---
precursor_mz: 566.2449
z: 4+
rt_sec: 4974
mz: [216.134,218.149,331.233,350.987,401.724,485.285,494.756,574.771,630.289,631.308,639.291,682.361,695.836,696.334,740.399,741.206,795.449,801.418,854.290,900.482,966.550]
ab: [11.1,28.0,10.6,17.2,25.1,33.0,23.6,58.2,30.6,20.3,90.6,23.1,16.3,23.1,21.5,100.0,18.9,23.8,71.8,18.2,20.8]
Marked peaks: none made
Peptide call: no reliable match
Measured neutral mass: 2260.950 Da

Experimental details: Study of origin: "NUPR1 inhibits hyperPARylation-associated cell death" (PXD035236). Organism of origin: Homo sapiens. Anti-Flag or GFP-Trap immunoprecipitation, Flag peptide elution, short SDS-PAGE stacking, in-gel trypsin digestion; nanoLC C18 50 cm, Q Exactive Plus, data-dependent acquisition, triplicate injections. Recorded for this sample: strain: MiaPaCa-2; material: cell lysate immunoprecipitate; treatment: glucose starvation; time: 24 h; extract: anti-Flag immunoprecipitation. Peptides were produced with trypsin as the protease. Precursors were fragmented using HCD; instrument: Q Exactive Plus.